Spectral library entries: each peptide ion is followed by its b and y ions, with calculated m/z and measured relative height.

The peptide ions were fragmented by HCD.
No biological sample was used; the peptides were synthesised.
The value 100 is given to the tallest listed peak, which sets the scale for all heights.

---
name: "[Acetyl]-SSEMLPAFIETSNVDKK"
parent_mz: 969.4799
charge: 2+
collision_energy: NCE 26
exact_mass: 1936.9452
ions:
  - {mz: 147.113, intensity: 1, assignment: "y1"}
  - {mz: 217.082, intensity: 3, assignment: "b2"}
  - {mz: 275.208, intensity: 7, assignment: "y2"}
  - {mz: 346.124, intensity: 71, assignment: "b3"}
  - {mz: 390.235, intensity: 3, assignment: "y3"}
  - {mz: 477.165, intensity: 88, assignment: "b4"}
  - {mz: 590.249, intensity: 25, assignment: "b5"}
  - {mz: 590.814, intensity: 2, assignment: "y10(2+)"}
  - {mz: 603.346, intensity: 2, assignment: "y5"}
  - {mz: 626.333, intensity: 1, assignment: "y11(2+)"}
  - {mz: 674.859, intensity: 45, assignment: "y12(2+)"}
  - {mz: 687.302, intensity: 2, assignment: "b6"}
  - {mz: 690.378, intensity: 4, assignment: "y6"}
  - {mz: 731.401, intensity: 15, assignment: "y13(2+)"}
  - {mz: 758.339, intensity: 2, assignment: "b7"}
  - {mz: 791.426, intensity: 5, assignment: "y7"}
  - {mz: 796.921, intensity: 3, assignment: "y14(2+)"}
  - {mz: 861.443, intensity: 2, assignment: "y15(2+)"}
  - {mz: 904.959, intensity: 2, assignment: "y16(2+)"}
  - {mz: 920.468, intensity: 11, assignment: "y8"}
  - {mz: 1018.491, intensity: 1, assignment: "b9"}
  - {mz: 1033.552, intensity: 10, assignment: "y9"}
  - {mz: 1180.621, intensity: 9, assignment: "y10"}
  - {mz: 1251.658, intensity: 5, assignment: "y11"}
  - {mz: 1348.711, intensity: 100, assignment: "y12"}
  - {mz: 1461.795, intensity: 7, assignment: "y13"}
  - {mz: 1592.835, intensity: 2, assignment: "y14"}

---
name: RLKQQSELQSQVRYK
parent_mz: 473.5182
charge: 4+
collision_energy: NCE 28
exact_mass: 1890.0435
ions:
  - {mz: 147.113, intensity: 17, assignment: "y1"}
  - {mz: 263.677, intensity: 13, assignment: "b4(2+)"}
  - {mz: 270.192, intensity: 22, assignment: "b2"}
  - {mz: 283.176, intensity: 9, assignment: "y4(2+)"}
  - {mz: 310.176, intensity: 9, assignment: "y2"}
  - {mz: 327.706, intensity: 9, assignment: "b5(2+)"}
  - {mz: 347.206, intensity: 9, assignment: "y5(2+)"}
  - {mz: 371.222, intensity: 13, assignment: "b6(2+)"}
  - {mz: 390.722, intensity: 30, assignment: "y6(2+)"}
  - {mz: 398.287, intensity: 35, assignment: "b3"}
  - {mz: 400.223, intensity: 9, assignment: "b10(3+)"}
  - {mz: 435.743, intensity: 57, assignment: "b7(2+)"}
  - {mz: 454.751, intensity: 17, assignment: "y7(2+)"}
  - {mz: 466.277, intensity: 39, assignment: "y3"}
  - {mz: 492.285, intensity: 100, assignment: "b8(2+)"}
  - {mz: 511.293, intensity: 30, assignment: "y8(2+)"}
  - {mz: 526.346, intensity: 17, assignment: "b4"}
  - {mz: 527.966, intensity: 30, assignment: "b13(3+)"}
  - {mz: 556.315, intensity: 39, assignment: "b9(2+)"}
  - {mz: 565.346, intensity: 74, assignment: "y4"}
  - {mz: 575.814, intensity: 22, assignment: "y9(2+)"}
  - {mz: 582.320, intensity: 26, assignment: "b14(3+)"}
  - {mz: 599.831, intensity: 17, assignment: "b10(2+)"}
  - {mz: 619.330, intensity: 61, assignment: "y10(2+)"}
  - {mz: 663.860, intensity: 4, assignment: "b11(2+)"}
  - {mz: 683.360, intensity: 17, assignment: "y11(2+)"}
  - {mz: 693.404, intensity: 26, assignment: "y5"}
  - {mz: 780.436, intensity: 48, assignment: "y6"}
  - {mz: 908.495, intensity: 4, assignment: "y7"}

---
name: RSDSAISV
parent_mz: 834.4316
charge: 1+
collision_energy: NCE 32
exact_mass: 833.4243
ions:
  - {mz: 205.118, intensity: 3, assignment: "y2"}
  - {mz: 244.140, intensity: 9, assignment: "b2"}
  - {mz: 318.202, intensity: 3, assignment: "y3"}
  - {mz: 359.167, intensity: 100, assignment: "b3"}
  - {mz: 446.199, intensity: 9, assignment: "b4"}
  - {mz: 517.237, intensity: 8, assignment: "b5"}
  - {mz: 630.321, intensity: 14, assignment: "b6"}
  - {mz: 717.353, intensity: 21, assignment: "b7"}